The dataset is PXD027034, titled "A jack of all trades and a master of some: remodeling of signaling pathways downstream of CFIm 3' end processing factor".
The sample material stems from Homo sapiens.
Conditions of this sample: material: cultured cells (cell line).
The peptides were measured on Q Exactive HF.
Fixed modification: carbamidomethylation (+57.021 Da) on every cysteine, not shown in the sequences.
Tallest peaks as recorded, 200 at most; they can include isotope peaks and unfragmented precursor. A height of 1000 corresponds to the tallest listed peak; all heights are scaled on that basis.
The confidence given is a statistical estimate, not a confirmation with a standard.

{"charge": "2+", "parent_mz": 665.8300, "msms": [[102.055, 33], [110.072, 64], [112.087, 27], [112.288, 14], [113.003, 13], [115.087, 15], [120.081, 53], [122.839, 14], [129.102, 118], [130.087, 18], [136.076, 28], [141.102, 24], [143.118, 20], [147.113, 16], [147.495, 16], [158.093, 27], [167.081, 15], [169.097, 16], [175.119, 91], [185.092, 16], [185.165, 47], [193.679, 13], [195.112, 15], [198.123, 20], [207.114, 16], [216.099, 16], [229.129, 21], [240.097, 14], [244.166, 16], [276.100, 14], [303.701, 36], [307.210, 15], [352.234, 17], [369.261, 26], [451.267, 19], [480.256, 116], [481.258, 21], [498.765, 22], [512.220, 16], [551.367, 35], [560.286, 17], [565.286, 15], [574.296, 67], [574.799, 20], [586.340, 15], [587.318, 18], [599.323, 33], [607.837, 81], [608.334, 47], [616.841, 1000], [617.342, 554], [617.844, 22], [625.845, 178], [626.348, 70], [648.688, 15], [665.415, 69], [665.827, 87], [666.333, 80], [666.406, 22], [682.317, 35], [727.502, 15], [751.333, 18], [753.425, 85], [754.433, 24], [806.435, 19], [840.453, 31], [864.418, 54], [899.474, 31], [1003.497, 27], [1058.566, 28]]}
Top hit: LVRLS[Phospho]SDSFAR, 0.95
Theoretical neutral mass: 1329.6442 Da
Matched intensity: 64%
Observed mass: 1329.645 Da
Residues the ladder does not order: L1-R3, L4-S5, S6-D7, S8-A10
What each peak is: 112.087 (immonium R-NH3) | 120.081 (immonium F) | 158.093 (y1-NH3) | 175.119 (y1) | 185.165 (a2) | 229.129 (y2-NH3) | 352.234 (b3-NH3) | 369.261 (b3) | 480.256 (y4) | 481.258 (y4+i) | 551.367 (b5-H3PO4) | 560.286 (y10-H3PO4²⁺) | 616.841 (precursor-H3PO4²⁺) | 617.342 (precursor-H3PO4²⁺+i) | 617.844 (precursor-H3PO4²⁺+2i) | 665.827 (precursor²⁺) | 666.333 (precursor²⁺+i) | 682.317 (y6) | 751.333 (y7-H3PO4) | 753.425 (b7-H3PO4) | 754.433 (b7-H3PO4+i) | 840.453 (b8-H3PO4) | 864.418 (y8-H3PO4) | 1058.566 (b10-H3PO4)